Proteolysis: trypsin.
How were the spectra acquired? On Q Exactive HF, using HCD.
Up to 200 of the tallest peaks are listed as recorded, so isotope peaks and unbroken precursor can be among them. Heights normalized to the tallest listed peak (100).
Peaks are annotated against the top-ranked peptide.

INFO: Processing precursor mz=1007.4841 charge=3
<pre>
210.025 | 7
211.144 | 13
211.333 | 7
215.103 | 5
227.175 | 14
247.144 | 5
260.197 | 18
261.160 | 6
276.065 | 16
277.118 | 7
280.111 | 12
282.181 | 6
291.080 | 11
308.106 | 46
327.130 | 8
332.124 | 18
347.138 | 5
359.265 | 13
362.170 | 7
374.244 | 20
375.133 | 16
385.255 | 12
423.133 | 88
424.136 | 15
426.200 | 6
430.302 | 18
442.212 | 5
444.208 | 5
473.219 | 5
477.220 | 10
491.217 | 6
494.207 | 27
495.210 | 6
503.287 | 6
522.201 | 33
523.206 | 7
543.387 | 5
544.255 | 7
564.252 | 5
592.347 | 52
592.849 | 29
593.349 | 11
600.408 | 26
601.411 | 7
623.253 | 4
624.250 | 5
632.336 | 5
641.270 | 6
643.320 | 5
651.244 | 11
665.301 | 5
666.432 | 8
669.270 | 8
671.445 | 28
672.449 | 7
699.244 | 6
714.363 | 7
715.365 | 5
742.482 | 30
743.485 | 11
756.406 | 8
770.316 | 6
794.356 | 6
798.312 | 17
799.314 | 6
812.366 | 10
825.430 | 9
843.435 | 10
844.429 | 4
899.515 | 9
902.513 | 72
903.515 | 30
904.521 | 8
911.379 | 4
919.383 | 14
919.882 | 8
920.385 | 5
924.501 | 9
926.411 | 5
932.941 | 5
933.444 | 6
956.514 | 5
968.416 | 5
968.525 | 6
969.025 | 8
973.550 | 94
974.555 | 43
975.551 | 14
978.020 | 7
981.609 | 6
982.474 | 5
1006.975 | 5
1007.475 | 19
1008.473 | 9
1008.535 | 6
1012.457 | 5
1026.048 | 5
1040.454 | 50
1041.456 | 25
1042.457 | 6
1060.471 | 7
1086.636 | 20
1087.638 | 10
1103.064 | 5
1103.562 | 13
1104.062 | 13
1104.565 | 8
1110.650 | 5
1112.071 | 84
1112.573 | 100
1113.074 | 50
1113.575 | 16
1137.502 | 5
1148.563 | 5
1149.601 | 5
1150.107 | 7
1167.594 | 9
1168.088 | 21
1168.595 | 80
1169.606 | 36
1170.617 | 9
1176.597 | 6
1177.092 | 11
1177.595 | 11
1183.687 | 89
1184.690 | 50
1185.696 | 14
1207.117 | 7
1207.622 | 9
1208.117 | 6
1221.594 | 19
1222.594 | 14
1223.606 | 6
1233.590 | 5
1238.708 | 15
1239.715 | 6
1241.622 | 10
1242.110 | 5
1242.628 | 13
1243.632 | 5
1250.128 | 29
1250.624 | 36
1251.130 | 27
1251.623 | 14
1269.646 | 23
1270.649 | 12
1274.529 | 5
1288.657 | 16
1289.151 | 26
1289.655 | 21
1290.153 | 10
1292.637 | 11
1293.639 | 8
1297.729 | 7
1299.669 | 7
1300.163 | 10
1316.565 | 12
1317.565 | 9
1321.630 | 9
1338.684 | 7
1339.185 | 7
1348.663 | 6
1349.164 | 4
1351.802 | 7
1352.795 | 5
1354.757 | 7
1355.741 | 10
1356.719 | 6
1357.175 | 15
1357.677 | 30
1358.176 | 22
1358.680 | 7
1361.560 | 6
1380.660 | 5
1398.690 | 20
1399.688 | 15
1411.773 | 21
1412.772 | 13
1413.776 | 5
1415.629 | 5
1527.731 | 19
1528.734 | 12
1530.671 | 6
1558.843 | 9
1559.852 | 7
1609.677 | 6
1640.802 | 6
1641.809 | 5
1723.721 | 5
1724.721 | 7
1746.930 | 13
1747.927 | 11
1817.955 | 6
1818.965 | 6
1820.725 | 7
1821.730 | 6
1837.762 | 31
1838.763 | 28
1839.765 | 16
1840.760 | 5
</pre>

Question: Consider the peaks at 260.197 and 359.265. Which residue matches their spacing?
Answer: The spacing comes out at 99.068. That corresponds to valine (V), residue mass 99.068.

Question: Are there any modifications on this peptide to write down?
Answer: Yes. What should be reported: carbamidomethylation on C2 and carbamidomethylation on C21.

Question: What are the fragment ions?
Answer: 260.197 = y2 +LK, 359.265 = y3 +V, 430.302 = y4 +A, 543.387 = y5 +L, 600.408 = y6 +G, 671.445 = y7 +A, 742.482 = y8 +A, 902.513 = y9 +C[+57.0215], 973.550 = y10 +A, 1086.636 = y11 +L, 1183.687 = y12 +P, 592.347 = y12^2+, 1297.729 = y13 +N, 1354.757 = y14 +G, 1411.773 = y15 +G, 1558.843 = y16 +F, 1746.930 = y18 +ST, 1817.955 = y19 +A, 978.020 = y20^2+ +H, 1112.071 = y23^2+ +PGN, 1176.597 = y24^2+ +E, 1250.128 = y25^2+ +F, 1299.669 = y26^2+ +V, 1357.175 = y27^2+ +D, 308.106 = b2 +FC[+57.0215], 423.133 = b3 +D, 522.201 = b4 +V, 669.270 = b5 +F, 798.312 = b6 +E, 1274.529 = b11, 1361.560 = b12 +S, 1609.677 = b14 +TF, 1723.721 = b16 +GG, 1837.762 = b17 +N, 919.383 = b17^2+, 1103.064 = y23-18^2+, 1103.562 = y23-17^2+, 1167.594 = y24-18^2+, 1168.088 = y24-17^2+, 1241.622 = y25-17^2+, 1348.663 = y27-17^2+, 1820.725 = b17-17, 280.111 = a2, 494.207 = a4, 770.316 = a6, 211.144 = internal-PL, 215.103 = internal-DV, 247.144 = internal-VF, 276.065 = internal-C[+57.0215]D, 277.118 = internal-FE, 282.181 = internal-PLA, 362.170 = internal-DVF, 375.133 = internal-C[+57.0215]DV, 442.212 = internal-PLAC[+57.0215], 477.220 = internal-PGNHA, 491.217 = internal-DVFE, 564.252 = internal-PGNHAS, 424.136 = b3 M+1, 495.210 = a4 M+1, 523.206 = b4 M+1, 592.849 = y12^2+ M+1, 593.349 = y12^2+ M+2, 601.411 = y6 M+1, 672.449 = y7 M+1, 743.485 = y8 M+1, 799.314 = b6 M+1, 903.515 = y9 M+1, 904.521 = y9 M+2, 919.882 = b17^2+ M+1, 920.385 = b17^2+ M+2, 974.555 = y10 M+1, 975.551 = y10 M+2, 1087.638 = y11 M+1, 1104.062 = y23-17^2+ M+1, 1104.565 = y23-17^2+ M+2, 1112.573 = y23^2+ M+1, 1113.074 = y23^2+ M+2, 1113.575 = y23^2+ M+3, 1177.092 = y24^2+ M+1, 1177.595 = y24^2+ M+2, 1184.690 = y12 M+1, 1185.696 = y12 M+2, 1250.624 = y25^2+ M+1, 1251.130 = y25^2+ M+2, 1251.623 = y25^2+ M+3, 1300.163 = y26^2+ M+1, 1349.164 = y27-17^2+ M+1, 1357.677 = y27^2+ M+1, 1358.176 = y27^2+ M+2, 1358.680 = y27^2+ M+3, 1412.772 = y15 M+1, 1413.776 = y15 M+2, 1559.852 = y16 M+1, 1724.721 = b16 M+1, 1747.927 = y18 M+1, 1818.965 = y19 M+1, 1821.730 = b17-17 M+1, 1838.763 = b17 M+1, 1839.765 = b17 M+2, 1840.760 = b17 M+3

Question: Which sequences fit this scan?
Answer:
  FC[+57.0215]DVFEPGNHASTFGGNPLAC[+57.0215]AAGLAVLK | 0.99
Further peaks fit a co-eluting peptide: ILFLEETPDLSQQDPIR [z=2] - 227.175 = b2, 374.244 = b3, 385.255 = y3, 756.406 = y6, 843.435 = y7, 956.514 = y8, 1168.595 = y10, 1269.646 = y11, 1398.690 = y12, 1527.731 = y13